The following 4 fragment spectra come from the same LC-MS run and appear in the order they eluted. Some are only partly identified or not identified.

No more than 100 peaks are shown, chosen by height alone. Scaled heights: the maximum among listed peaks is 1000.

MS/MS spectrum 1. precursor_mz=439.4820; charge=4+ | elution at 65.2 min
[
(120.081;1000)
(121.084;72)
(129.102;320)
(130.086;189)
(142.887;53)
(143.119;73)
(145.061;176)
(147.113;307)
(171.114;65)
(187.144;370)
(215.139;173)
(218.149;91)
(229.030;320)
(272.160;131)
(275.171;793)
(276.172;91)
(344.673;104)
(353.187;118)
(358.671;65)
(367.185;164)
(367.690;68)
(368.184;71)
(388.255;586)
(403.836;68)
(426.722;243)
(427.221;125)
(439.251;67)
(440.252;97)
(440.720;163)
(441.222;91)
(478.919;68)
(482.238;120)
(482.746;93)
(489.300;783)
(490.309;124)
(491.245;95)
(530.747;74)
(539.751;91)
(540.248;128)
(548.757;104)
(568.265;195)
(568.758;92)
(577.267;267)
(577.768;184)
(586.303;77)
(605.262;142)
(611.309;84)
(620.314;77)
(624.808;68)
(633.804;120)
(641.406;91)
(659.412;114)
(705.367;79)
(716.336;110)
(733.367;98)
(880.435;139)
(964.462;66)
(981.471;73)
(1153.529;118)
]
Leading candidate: KDREGFFTN(+0.98)GLTLGAK [very high]
Modified residues: deamidation on N9
Elemental formula: C78H123N21O25
Precursor error: -0.6 ppm
Intensity explained: 77%
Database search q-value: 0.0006
Taxon: Homo sapiens
Fragment assignments:
immonium F: 120.081
immonium F iso1: 121.084
y1-H2O: 129.102
y1-NH3: 130.086
int. GL-CO: 143.119
y1: 147.113
int. GL: 171.114
int. LT-CO: 187.144
int. LT: 215.139
y2: 218.149
int. GLT: 272.160
y3: 275.171
y3 iso1: 276.172
b6-NH3++: 358.671
b6++: 367.185
b6++ iso1: 367.690
y4: 388.255
b8-H2O++: 482.238
y5: 489.300
b8++: 491.245
b9-H2O++: 539.751
b9-NH3++: 540.248
b9++: 548.757
b10-H2O++: 568.265
b10-NH3++: 568.758
b10++: 577.267
b10++ iso1: 577.768
b5: 586.303
b11-H2O++: 624.808
b11++: 633.804
y7-H2O: 641.406
y7: 659.412
a6: 705.367
b6-NH3: 716.336
b6: 733.367
b7: 880.435
b8-NH3: 964.462
b8: 981.471
b10: 1153.529

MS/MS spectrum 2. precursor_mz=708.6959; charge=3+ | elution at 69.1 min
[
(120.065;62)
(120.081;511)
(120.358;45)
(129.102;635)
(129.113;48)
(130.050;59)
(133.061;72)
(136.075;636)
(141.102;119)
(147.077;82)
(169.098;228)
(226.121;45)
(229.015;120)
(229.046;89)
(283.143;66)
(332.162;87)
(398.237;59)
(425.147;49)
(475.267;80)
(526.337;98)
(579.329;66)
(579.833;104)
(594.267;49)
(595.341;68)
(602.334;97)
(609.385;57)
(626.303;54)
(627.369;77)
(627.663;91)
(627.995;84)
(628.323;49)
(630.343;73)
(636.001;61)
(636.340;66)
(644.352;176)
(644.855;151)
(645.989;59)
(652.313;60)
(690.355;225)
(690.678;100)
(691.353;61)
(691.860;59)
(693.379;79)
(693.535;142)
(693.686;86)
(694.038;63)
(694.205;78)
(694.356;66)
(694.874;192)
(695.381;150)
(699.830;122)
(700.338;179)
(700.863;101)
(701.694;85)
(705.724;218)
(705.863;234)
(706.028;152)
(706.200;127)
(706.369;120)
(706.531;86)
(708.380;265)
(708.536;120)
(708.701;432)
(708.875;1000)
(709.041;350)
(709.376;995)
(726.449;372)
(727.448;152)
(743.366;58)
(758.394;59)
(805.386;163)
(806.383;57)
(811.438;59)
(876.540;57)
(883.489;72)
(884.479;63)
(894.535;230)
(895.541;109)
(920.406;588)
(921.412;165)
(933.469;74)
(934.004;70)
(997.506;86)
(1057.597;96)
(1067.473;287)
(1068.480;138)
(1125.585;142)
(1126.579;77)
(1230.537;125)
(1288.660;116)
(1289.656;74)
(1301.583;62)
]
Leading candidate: KNAVITVPAYFN(+0.98)DSQRQAT [very high]
Modified residues: deamidation on N12
Elemental formula: C93H146N26O31
Precursor error: +0.5 ppm
Intensity explained: 35%
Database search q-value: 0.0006
Taxon: Homo sapiens
Fragment assignments:
y1: 120.065
immonium F: 120.081
immonium R: 129.113
immonium Y: 136.075
int. PA-CO: 141.102
int. PA: 169.098
b2-NH3: 226.121
int. PAY: 332.162
int. NAVI: 398.237
y4: 475.267
b5: 526.337
y6: 690.355
y6 iso1: 691.353
y12++: 699.830
b7: 726.449
b7 iso1: 727.448
y7: 805.386
y7 iso1: 806.383
b9-H2O: 876.540
b9: 894.535
b9 iso1: 895.541
y8: 920.406
y8 iso1: 921.412
b10: 1057.597
y9: 1067.473
y9 iso1: 1068.480
y10: 1230.537
y11: 1301.583

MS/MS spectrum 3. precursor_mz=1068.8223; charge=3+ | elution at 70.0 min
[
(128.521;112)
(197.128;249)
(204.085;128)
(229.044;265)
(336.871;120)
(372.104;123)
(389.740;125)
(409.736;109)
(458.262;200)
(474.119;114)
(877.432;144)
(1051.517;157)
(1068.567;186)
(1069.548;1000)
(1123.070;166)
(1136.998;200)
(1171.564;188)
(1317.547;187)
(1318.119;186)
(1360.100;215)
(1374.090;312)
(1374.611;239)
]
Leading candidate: KLESDVSAQM(+15.99)EYC(+57.02)RTPC(+57.02)TVSC(+57.02)NIPVVSG as its M+1 isotope [low]; else KLESDVSAQ(+0.98)M(+15.99)EYC(+57.02)RTPC(+57.02)TVSC(+57.02)NIPVVSG [very low]
Fragment assignments, taking the likeliest candidate:
b4: 458.262

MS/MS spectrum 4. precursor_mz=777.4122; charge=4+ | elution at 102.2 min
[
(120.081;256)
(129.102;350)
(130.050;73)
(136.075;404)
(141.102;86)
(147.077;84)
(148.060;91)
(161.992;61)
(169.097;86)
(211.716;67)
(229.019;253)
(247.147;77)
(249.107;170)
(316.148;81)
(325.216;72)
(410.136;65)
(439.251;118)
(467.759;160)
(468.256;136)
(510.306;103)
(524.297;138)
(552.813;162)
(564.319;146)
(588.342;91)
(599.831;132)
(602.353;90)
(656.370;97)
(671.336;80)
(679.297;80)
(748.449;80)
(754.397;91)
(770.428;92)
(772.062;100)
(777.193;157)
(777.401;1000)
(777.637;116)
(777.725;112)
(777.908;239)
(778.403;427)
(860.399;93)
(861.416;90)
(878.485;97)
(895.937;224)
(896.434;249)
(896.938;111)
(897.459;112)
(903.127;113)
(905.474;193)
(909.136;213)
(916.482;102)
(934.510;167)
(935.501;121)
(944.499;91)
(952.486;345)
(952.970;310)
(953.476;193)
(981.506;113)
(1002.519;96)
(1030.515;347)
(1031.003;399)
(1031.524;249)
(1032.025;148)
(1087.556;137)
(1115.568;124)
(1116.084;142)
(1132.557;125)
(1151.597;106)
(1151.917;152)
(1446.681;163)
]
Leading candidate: KVAH(+57.02)ALAEGLGVIAC(+57.02)IGEKLDEREAGITE [low]; else (+57.02)-KVAHALAEGLGVIAC(+57.02)IGEKLDEREAGITE [very low]
Fragment assignments, taking the likeliest candidate:
y1-H2O: 130.050
b3-H2O++: 141.102
y1: 148.060
b4++: 247.147
y2: 249.107
b8++: 439.251
b9++: 467.759
b9++ iso1: 468.256
b10++: 524.297
b11++: 552.813
b5: 564.319
b12++: 602.353
b7: 748.449
y15++: 860.399
y16++: 895.937
y16++ iso1: 896.434
y16++ iso2: 896.938
b9-H2O: 916.482
b9: 934.510
y17++: 952.486
y19++: 1030.515
y21++: 1115.568
y10: 1132.557
y13: 1446.681

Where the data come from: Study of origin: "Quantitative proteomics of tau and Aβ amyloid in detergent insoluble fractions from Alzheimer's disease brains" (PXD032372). The biological material was derived from Homo sapiens. Enzymatic digestion was performed using Lys-N. The fragmentation method was HCD, and the measurements were made on Orbitrap Eclipse.